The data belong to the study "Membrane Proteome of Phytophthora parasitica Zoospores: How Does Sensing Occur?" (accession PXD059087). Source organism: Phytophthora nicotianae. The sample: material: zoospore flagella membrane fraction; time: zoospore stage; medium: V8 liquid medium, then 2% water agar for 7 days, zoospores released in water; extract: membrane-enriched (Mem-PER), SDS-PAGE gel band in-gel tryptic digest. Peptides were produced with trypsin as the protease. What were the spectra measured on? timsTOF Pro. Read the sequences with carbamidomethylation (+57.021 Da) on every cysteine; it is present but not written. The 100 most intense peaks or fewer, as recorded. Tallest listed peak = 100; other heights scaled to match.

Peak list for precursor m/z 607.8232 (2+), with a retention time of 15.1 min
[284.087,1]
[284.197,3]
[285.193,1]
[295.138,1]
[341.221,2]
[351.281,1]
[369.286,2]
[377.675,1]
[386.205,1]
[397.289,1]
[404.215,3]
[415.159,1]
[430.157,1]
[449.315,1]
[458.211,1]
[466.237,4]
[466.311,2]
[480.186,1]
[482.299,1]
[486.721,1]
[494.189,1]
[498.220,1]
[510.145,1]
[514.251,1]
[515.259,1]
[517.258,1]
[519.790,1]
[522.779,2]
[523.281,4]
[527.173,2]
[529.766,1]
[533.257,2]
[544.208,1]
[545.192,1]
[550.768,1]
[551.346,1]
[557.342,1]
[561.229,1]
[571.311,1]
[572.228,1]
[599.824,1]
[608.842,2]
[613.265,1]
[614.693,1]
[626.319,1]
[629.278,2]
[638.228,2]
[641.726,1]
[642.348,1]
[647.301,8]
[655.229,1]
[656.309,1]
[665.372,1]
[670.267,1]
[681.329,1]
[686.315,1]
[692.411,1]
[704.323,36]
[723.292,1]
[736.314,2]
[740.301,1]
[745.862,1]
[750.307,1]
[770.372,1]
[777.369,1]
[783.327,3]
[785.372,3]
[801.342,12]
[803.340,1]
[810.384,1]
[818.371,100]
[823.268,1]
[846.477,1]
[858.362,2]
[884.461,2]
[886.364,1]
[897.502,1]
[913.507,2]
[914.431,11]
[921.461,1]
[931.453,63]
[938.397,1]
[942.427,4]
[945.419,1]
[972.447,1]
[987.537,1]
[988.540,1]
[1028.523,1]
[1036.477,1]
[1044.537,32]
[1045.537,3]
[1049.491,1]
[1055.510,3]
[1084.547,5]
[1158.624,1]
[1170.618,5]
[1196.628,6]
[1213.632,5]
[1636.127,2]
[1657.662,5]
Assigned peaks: 818.371 y7; 931.453 y8; 704.323 y6; 1044.537 y9; 801.342 y7-NH3; 914.431 y8-NH3; 647.301 y5; 1045.537 y9 isotope; 284.197 b3; 404.215 y3; 533.257 y4; 522.779 y9^2; 341.221 internal LLN; 686.315 y6-H2O; 665.372 b7-NH3; 415.159 internal NGNE; 430.157 internal GNEE; 386.205 y3-H2O; 514.251 y9-NH3^2
Ranked matches:
1. GILLNGNEEQK, near certain
Formula: C51H87N15O19 | Calculated mass: 1213.6303 Da | Precursor mass error: +1.3 ppm | Bond coverage: 7 of 10 | Measured neutral mass: 1213.632 Da